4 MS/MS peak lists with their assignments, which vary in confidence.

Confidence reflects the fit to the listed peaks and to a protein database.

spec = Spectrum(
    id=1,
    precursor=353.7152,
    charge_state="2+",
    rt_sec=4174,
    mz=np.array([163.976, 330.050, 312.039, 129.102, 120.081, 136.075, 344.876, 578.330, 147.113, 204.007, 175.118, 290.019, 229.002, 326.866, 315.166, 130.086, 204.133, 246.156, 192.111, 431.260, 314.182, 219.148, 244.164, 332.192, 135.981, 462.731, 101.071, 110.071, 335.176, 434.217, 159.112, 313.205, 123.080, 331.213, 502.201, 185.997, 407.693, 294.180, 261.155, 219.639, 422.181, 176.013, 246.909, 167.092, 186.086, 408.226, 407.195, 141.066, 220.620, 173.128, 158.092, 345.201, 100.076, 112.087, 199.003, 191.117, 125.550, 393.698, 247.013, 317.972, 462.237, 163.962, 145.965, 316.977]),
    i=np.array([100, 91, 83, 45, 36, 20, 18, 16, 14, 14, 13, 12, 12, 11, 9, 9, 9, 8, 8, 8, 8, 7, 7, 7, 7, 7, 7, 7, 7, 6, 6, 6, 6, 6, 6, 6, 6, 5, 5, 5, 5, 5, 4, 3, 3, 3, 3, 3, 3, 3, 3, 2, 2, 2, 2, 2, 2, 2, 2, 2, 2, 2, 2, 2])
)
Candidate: KGGIGFK (very likely, 90%)
Explained intensity: 18%; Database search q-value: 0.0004; Source protein: Serine/threonine-protein kinase LMTK1 (AATK, Q6ZMQ8); Protein positions: 57-63; Organism: Homo sapiens; Precursor neutral mass: 705.416 Da
Annotated peaks: {"F immonium": 120.081, "y1-H2O": 129.102, "y1-NH3": 130.086, "y1": 147.113, "y5++": 261.155, "y2": 294.180, "p-NH3++": 345.201, "y6": 578.330}

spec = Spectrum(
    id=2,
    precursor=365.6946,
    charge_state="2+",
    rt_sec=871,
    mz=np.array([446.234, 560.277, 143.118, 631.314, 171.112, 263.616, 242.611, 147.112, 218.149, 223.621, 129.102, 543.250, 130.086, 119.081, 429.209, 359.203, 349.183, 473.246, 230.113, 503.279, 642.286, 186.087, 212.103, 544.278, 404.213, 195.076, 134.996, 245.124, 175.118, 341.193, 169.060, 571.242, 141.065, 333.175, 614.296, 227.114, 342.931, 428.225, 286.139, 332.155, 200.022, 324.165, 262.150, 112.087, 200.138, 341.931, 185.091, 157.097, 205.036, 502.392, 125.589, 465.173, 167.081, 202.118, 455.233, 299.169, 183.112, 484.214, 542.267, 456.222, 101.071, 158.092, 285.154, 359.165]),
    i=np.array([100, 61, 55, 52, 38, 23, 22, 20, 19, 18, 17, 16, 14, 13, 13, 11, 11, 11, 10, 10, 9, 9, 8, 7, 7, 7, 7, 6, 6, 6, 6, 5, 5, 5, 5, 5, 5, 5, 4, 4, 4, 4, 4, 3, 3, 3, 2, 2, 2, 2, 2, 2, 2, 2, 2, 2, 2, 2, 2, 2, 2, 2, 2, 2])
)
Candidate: VANPSRS (near certain, 99%)
Explained intensity: 59%; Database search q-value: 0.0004; Source protein: Heparin cofactor 2 (SERPIND1, P05546); Protein positions: 493-499; Organism: Homo sapiens; Precursor neutral mass: 729.375 Da
Annotated peaks: {"R-NH3 immonium": 112.087, "a2": 143.118, "int(PS-CO)": 157.097, "int(AN-CO)": 158.092, "int(PS-H2O)": 167.081, "b2": 171.112, "int(PS)": 185.091, "int(AN)": 186.087, "int(NP)": 212.103, "y4++": 223.621, "y2-NH3": 245.124, "y2": 262.150, "b3": 285.154, "y3-NH3": 332.155, "int(PSR)": 341.193, "y3": 349.183, "y4-H2O": 428.225, "y4-NH3": 429.209, "y4": 446.234, "int(NPSR)": 455.233, "y5-H2O": 542.267, "y5-NH3": 543.250, "y5": 560.277, "y6": 631.314}

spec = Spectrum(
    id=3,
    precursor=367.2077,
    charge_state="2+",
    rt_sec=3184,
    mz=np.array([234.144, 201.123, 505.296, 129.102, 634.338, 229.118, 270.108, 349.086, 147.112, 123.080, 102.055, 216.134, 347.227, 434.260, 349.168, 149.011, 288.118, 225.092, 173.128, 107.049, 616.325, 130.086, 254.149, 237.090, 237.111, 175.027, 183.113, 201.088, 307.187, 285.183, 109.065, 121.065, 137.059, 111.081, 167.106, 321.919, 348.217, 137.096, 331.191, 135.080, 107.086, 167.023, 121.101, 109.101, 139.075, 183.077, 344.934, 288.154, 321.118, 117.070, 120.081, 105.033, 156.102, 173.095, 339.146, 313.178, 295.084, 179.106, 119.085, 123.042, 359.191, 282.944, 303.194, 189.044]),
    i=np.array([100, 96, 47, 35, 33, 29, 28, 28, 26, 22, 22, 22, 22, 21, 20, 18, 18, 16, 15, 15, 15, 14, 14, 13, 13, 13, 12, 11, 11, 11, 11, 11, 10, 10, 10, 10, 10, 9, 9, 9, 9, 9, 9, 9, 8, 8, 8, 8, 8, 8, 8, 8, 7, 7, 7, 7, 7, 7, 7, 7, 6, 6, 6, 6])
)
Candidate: VEASISK (near certain, 99%)
Explained intensity: 54%; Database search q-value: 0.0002; Precursor neutral mass: 732.401 Da
Annotated peaks: {"E immonium": 102.055, "y1-H2O": 129.102, "y1-NH3": 130.086, "y1": 147.112, "int(EA-H2O)": 183.077, "int(EA)": 201.088, "a2": 201.123, "y2-H2O": 216.134, "b2": 229.118, "y2": 234.144, "int(EAS-H2O)": 270.108, "int(EAS)": 288.118, "int(SIS)": 288.154, "y3": 347.227, "int(ASIS)": 359.191, "y4": 434.260, "y5": 505.296, "y6-H2O": 616.325, "y6": 634.338}

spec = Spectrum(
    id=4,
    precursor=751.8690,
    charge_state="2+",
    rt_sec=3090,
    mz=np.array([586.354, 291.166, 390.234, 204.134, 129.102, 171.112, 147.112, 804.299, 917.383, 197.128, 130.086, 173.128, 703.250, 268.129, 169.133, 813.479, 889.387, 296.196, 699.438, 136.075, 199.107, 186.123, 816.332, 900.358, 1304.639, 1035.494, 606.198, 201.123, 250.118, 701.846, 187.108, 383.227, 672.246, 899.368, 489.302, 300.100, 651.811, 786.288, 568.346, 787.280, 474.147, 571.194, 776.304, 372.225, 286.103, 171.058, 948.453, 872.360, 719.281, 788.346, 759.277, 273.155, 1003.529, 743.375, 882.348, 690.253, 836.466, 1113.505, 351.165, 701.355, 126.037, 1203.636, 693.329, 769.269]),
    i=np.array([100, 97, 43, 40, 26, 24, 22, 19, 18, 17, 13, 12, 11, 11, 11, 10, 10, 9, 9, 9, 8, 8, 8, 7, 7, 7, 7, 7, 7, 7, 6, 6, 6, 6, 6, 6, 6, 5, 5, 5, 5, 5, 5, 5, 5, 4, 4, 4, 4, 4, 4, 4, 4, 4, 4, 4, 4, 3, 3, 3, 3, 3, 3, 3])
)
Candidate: no peptide assigned
Precursor neutral mass: 1501.723 Da

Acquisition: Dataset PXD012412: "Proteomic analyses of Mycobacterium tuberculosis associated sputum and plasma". Species in the dataset: Mycobacterium tuberculosis and Homo sapiens. Cleavage enzyme: trypsin. Mass spectrometer Q Exactive, fragmentation HCD.